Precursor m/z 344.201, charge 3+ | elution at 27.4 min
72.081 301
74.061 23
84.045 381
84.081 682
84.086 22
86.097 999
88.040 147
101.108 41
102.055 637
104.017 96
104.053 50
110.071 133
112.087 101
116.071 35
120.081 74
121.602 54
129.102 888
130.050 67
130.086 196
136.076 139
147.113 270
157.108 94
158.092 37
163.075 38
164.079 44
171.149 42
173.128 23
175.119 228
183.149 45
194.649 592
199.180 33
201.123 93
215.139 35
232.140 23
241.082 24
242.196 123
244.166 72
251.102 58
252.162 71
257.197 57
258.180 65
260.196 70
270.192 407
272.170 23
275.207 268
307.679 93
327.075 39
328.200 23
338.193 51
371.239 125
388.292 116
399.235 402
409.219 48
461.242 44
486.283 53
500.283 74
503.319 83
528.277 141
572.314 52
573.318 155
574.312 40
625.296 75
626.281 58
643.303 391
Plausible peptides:
- RLEEDLKK: near certain, 99%
Formula: C44H79N13O15 | Matched intensity: 75% | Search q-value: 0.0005 | From protein: Phosphatidylinositol 3-kinase regulatory subunit alpha (Pik3r1, P26450) | Measured neutral mass: 1029.581 Da | Residues whose order the peaks leave open: R1-L2
What each peak is: y1 2+ 74.061, immonium E-H2O 84.045, immonium K-NH3 84.081, immonium L/I 86.097, immonium D 88.040, immonium K 101.108, immonium E 102.055, immonium R-NH3 112.087, y1-H2O 129.102, y1-NH3 130.086, y1 147.113, y3 2+ 194.649, a2 242.196, y4 2+ 252.162, y2-H2O 257.197, y2-NH3 258.180, b2 270.192, y2 275.207, y5-H2O 2+ 307.679, a3 371.239, y3 388.292, b3 399.235, a4 500.283, y4 503.319, b4 528.277, b5-H2O 625.296, b5-NH3 626.281, b5 643.303

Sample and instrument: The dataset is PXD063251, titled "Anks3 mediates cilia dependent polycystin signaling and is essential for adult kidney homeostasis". The sample analysed here came from Mus musculus. The sample: strain: Pkd1 flox/flox; Pax8rtTA; TetOCre; material: primary kidney cell culture; extract: anti-Anks3 immunoprecipitate, 75 kDa gel band. Enzymatic digestion was performed using trypsin. The mass spectrometer used for acquisition was Q Exactive Plus.